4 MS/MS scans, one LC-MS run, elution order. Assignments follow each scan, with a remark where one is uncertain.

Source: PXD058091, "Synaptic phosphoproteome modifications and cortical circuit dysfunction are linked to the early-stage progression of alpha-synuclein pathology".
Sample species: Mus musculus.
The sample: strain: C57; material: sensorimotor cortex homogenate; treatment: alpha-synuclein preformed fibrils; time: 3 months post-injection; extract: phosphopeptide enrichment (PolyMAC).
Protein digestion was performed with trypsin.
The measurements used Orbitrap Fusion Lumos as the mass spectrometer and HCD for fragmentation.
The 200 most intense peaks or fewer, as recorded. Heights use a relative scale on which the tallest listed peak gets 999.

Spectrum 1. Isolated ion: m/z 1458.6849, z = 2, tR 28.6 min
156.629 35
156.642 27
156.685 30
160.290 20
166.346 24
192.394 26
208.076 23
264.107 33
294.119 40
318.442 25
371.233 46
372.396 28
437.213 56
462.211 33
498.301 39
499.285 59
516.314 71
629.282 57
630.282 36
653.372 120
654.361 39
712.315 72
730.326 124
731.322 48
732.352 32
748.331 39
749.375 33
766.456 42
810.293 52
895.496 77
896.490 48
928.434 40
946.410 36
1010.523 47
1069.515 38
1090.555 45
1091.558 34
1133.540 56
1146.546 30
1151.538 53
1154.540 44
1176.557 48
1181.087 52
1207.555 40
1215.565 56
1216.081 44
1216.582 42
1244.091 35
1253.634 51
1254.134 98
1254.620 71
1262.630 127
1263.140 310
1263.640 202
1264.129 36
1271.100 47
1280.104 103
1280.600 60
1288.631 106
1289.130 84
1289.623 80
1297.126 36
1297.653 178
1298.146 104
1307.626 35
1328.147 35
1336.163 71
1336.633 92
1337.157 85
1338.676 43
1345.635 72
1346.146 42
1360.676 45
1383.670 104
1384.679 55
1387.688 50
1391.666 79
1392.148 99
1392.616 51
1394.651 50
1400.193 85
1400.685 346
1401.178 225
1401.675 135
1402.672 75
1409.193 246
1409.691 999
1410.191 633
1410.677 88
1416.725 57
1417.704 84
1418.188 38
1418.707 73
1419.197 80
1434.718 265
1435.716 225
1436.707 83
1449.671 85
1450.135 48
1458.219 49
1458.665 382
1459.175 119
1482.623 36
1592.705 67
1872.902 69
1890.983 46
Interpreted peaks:
| m/z | ion |
|---|---|
| 1409.691 | prec-H3PO4 2+ iso1 |
| 1410.191 | prec-H3PO4 2+ iso2 |
| 1263.140 | y22 2+ iso1 |
| 1434.718 | y12 |
| 1409.193 | prec-H3PO4 2+ |
| 1435.716 | y12 iso1 |
| 1263.640 | y22 2+ iso2 |
| 1262.630 | y22 2+ |
| 730.326 | b7-H3PO4 |
| 653.372 | y5 |
| 1383.670 | b13-H3PO4 |
| 1254.134 | y22-H2O 2+ iso1 |
| 1449.671 | prec-NH3 2+ |
| 1417.704 | y12-NH3 |
| 895.496 | y7 |
| 1418.707 | y12-NH3 iso1 |
| 516.314 | y4 |
| 499.285 | y4-NH3 |
| 629.282 | b6-H3PO4 |
| 1215.565 | b22-H3PO4 2+ |
| 437.213 | internal-PTHT |
| 1384.679 | b13-H3PO4 iso1 |
| 1151.538 | b21-H3PO4 2+ |
| 810.293 | b7-H2O |
| 1253.634 | y22-H2O 2+ |
| 1010.523 | y8 |
| 766.456 | y6 |
| 294.119 | b3-H3PO4 |
| 498.301 | y4-H2O |
| 630.282 | b6-H3PO4 iso1 |
Matches:
1. SHS[Phospho]PTHTPTPETKPPTEDELHQQIK with an M+1 precursor | weak
2. SHSPTHTPT[Phospho]PETKPPTEDELHQQIK with an M+1 precursor | very weak
3. S[Phospho]HSPTHTPTPETKPPTEDELHQQIK with an M+1 precursor | very weak
4. SHSPTHT[Phospho]PTPETKPPTEDELHQQIK with an M+1 precursor | very weak
Same sequence; the site is what is uncertain.

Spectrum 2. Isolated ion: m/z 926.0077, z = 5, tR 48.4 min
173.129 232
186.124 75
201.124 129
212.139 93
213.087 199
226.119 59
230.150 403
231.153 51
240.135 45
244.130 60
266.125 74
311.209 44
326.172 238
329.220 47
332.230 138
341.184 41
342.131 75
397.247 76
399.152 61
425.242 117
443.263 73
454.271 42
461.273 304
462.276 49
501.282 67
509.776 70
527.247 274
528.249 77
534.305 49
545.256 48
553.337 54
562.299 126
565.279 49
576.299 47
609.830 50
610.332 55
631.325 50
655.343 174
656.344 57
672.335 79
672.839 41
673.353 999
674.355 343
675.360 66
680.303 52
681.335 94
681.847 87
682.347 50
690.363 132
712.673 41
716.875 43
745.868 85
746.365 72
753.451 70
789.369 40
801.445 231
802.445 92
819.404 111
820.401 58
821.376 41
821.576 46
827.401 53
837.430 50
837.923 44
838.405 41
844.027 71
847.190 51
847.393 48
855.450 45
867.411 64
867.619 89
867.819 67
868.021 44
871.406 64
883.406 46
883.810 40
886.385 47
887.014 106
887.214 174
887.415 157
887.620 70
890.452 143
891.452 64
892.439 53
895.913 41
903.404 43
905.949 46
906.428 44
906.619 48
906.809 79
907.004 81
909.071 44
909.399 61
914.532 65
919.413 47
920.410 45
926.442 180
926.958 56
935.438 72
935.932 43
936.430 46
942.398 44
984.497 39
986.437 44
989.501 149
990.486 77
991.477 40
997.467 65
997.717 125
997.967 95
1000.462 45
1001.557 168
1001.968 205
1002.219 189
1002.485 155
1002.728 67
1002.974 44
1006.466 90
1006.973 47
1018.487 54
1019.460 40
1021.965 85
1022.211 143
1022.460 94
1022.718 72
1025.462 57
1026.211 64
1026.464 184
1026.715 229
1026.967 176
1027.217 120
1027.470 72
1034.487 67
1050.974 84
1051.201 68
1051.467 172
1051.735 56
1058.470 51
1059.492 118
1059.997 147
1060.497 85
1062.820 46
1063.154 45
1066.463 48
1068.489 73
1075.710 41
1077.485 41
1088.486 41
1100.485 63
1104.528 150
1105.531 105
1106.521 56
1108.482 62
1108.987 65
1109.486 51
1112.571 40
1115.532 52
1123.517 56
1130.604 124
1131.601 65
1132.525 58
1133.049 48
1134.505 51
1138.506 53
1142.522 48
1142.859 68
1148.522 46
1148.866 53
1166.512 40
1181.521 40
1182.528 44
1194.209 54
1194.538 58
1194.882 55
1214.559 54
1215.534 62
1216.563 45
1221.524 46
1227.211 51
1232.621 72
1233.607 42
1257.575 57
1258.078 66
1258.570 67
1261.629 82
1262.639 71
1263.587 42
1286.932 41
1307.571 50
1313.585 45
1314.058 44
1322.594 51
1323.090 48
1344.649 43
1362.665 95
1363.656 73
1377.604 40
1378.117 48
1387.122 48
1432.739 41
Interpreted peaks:
| m/z | ion |
|---|---|
| 673.353 | y6 |
| 674.355 | y6 iso1 |
| 461.273 | y4 |
| 527.247 | internal-PDEGK |
| 326.172 | internal-PDL |
| 173.129 | a2 |
| 801.445 | y7 |
| 655.343 | y6-H2O |
| 1001.557 | y9 |
| 332.230 | y3 |
| 201.124 | b2 |
| 562.299 | internal-PDLVH |
| 1130.604 | y10 |
| 425.242 | internal-PDLV |
| 802.445 | y7 iso1 |
| 681.847 | y12 2+ |
| 1261.629 | y11 |
| 528.249 | internal-PDEGK iso1 |
| 342.131 | internal-PDE |
| 443.263 | y4-H2O |
| 1262.639 | y11 iso1 |
| 753.451 | b7 |
| 501.282 | y9 2+ |
| 675.360 | y6 iso2 |
| 914.532 | y8 |
| 1131.601 | y10 iso1 |
| 399.152 | internal-PDEG |
| 656.344 | y6-H2O iso1 |
| 610.332 | b11 2+ iso1 |
| 631.325 | y11 2+ |
| 682.347 | y12 2+ iso1 |
| 609.830 | b11 2+ |
| 837.430 | y15-H3PO4 2+ |
| 462.276 | y4 iso1 |
| 1066.463 | b18-NH3 2+ |
| 576.299 | y5 |
| 329.220 | b3 |
| 905.949 | y16-H3PO4 2+ |
| 311.209 | b3-H2O |
| 716.875 | b13 2+ |
| 1432.739 | b13 |
| 341.184 | internal-KPD |
| 1019.460 | y17 2+ |
Matches:
1. VTKPDLVHQEAVDKEES[Phospho]YES[Phospho]SGEHES[Phospho]LTMESLKPDEGKK | very weak
2. VTKPDLVHQEAVDKEES[Phospho]YESS[Phospho]GEHES[Phospho]LTMESLKPDEGKK | very weak
3. VTKPDLVHQEAVDKEESYES[Phospho]S[Phospho]GEHES[Phospho]LTMESLKPDEGKK | very weak
4. VTKPDLVHQEAVDKEES[Phospho]Y[Phospho]ESSGEHES[Phospho]LTMESLKPDEGKK | very weak
Same sequence; the site is what is uncertain.

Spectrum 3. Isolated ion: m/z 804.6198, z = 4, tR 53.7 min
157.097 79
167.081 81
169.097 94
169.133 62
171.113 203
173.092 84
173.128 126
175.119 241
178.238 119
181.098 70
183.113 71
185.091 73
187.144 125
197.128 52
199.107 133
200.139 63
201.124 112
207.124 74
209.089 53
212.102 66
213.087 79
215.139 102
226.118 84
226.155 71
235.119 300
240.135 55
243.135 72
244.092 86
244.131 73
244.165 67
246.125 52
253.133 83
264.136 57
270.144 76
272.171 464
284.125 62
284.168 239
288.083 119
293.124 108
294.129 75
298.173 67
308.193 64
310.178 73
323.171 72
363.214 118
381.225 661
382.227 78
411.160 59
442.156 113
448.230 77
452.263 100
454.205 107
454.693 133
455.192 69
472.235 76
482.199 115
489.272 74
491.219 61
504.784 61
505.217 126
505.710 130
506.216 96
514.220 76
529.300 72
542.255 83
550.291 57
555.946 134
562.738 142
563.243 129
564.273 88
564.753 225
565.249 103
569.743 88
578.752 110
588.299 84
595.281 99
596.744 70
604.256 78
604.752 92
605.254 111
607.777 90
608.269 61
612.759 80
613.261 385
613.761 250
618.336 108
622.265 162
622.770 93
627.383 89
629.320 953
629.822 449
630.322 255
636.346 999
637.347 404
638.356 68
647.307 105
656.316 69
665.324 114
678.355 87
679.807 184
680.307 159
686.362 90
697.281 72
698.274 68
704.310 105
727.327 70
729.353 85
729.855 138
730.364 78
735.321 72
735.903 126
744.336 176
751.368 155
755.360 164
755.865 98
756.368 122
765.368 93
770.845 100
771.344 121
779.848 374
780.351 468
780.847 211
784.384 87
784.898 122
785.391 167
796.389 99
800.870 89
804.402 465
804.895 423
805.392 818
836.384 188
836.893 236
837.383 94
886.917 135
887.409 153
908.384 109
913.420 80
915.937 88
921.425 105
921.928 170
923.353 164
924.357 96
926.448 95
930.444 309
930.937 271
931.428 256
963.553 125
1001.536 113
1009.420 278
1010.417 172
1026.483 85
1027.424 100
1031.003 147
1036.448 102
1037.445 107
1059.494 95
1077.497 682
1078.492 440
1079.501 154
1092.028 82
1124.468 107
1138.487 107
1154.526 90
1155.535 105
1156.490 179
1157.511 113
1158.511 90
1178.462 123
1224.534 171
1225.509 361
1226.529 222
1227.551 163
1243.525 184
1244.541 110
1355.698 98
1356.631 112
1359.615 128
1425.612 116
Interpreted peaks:
| m/z | ion |
|---|---|
| 636.346 | y6 |
| 1077.497 | y10 |
| 381.225 | y3 |
| 780.351 | b7 |
| 1078.492 | y10 iso1 |
| 637.347 | y6 iso1 |
| 613.261 | b11-H2O 2+ |
| 779.848 | y15 2+ |
| 1225.509 | b11-H2O |
| 930.444 | y18 2+ |
| 235.119 | internal-HP |
| 1009.420 | b9 |
| 613.761 | b11-H2O 2+ iso1 |
| 284.168 | y2 |
| 836.893 | y16 2+ iso1 |
| 171.113 | a2 |
| 836.384 | y16 2+ |
| 1243.525 | b11 |
| 679.807 | y13 2+ |
| 1156.490 | b10 |
| 744.336 | y14 2+ |
| 1010.417 | b9 iso1 |
| 1224.534 | b23-NH3 2+ |
| 921.928 | y18-NH3 2+ |
| 622.265 | b11 2+ |
| 680.307 | y13 2+ iso1 |
| 751.368 | y7 |
| 1079.501 | y10 iso2 |
| 886.917 | y17 2+ |
| 199.107 | b2 |
| 505.217 | b9 2+ |
| 173.128 | internal-SL-CO |
| 187.144 | internal-TI-CO |
| 771.344 | y15-NH3 2+ |
| 363.214 | y3-H2O |
| 1425.612 | b13-H2O |
| 665.324 | b6 |
| 442.156 | internal-PNDD |
| 1356.631 | b12 |
| 201.124 | internal-SL |
| 578.752 | b10 2+ |
| 618.336 | y6-H2O |
| 1138.487 | b10-H2O |
| 921.425 | y18-H2O 2+ |
| 647.307 | b6-H2O |
| 215.139 | internal-TI |
| 452.263 | y4 |
| 770.845 | y15-H2O 2+ |
| 1059.494 | y10-H2O |
| 169.097 | internal-AP |
| 622.770 | b11 2+ iso1 |
| 607.777 | y11 2+ |
| 569.743 | b10-H2O 2+ |
| 167.081 | internal-PS-H2O |
| 157.097 | internal-PS-CO |
| 213.087 | internal-DP |
| 382.227 | y3 iso1 |
| 207.124 | internal-HP-CO |
| 185.091 | internal-PS |
| 735.321 | y14-H2O 2+ |
| 243.135 | internal-EL |
| 183.113 | internal-SL-H2O |
| 181.098 | b2-H2O |
| 638.356 | y6 iso2 |
| 212.102 | internal-PN |
| 411.160 | internal-EGSH |
| 197.128 | internal-TI-H2O |
Matches:
1. TPSELHN[Deamidated]DNFSLSTIAEGSHPNDDPSAPHK | weak
2. TPSELHNDN[Deamidated]FSLSTIAEGSHPNDDPSAPHK | weak
Same sequence; the site is what is uncertain.

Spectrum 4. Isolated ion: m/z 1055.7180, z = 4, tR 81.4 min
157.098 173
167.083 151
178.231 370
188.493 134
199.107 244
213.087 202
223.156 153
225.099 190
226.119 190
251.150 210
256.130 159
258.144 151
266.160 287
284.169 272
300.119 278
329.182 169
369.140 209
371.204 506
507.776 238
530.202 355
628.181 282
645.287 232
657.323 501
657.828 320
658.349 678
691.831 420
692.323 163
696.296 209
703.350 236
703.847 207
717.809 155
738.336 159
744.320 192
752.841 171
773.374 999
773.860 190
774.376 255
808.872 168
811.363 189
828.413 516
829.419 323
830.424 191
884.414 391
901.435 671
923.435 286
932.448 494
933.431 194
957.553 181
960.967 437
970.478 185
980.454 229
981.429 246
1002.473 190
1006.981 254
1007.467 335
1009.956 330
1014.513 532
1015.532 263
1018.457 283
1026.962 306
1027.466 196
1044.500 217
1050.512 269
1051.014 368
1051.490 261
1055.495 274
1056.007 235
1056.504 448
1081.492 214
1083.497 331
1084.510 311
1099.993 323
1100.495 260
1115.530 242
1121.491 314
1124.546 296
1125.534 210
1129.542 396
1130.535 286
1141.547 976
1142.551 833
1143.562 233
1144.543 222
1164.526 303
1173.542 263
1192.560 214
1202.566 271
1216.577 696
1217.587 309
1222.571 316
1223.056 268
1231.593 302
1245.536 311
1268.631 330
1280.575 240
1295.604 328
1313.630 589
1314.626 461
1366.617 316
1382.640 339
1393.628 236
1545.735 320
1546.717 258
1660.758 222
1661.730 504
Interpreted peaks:
| m/z | ion |
|---|---|
| 773.374 | y7 |
| 1216.577 | y11 |
| 658.349 | y6 |
| 901.435 | y8 |
| 1313.630 | y12 |
| 1014.513 | y9 |
| 371.204 | y3 |
| 1661.730 | y15-NH3 |
| 657.323 | y12 2+ |
| 1314.626 | y12 iso1 |
| 691.831 | y13-H2O 2+ |
| 1129.542 | y10 |
| 884.414 | y8-NH3 |
| 1382.640 | y13-H2O |
| 1295.604 | y12-H2O |
| 1545.735 | y14-H2O |
| 657.828 | y12 2+ iso1 |
| 1217.587 | y11 iso1 |
| 266.160 | y2-H2O |
| 923.435 | b17-H3PO4 2+ |
| 628.181 | b5-NH3 |
| 300.119 | internal-PSD |
| 284.169 | y2 |
| 1546.717 | y14-NH3 |
| 774.376 | y7 iso1 |
| 980.454 | b18-H3PO4 2+ |
| 1660.758 | y15-H2O |
| 1081.492 | y20 2+ |
| 773.860 | y14-NH3 2+ |
| 329.182 | internal-LGAS |
| 692.323 | y13-NH3 2+ |
| 256.130 | internal-GPT |
| 258.144 | internal-ASV |
Matches:
1. QS[Phospho]PDHPT[Phospho]LGASVLHITENGPTEVDYSPSDIQDSSLSHK with an M+1 precursor | very weak
2. QS[Phospho]PDHPTLGAS[Phospho]VLHITENGPTEVDYSPSDIQDSSLSHK with an M+1 precursor | very weak
3. QS[Phospho]PDHPTLGASVLHITENGPTEVDYS[Phospho]PSDIQDSSLSHK with an M+1 precursor | very weak
4. QS[Phospho]PDHPTLGASVLHIT[Phospho]ENGPTEVDYSPSDIQDSSLSHK with an M+1 precursor | very weak
Same sequence; the site is what is uncertain.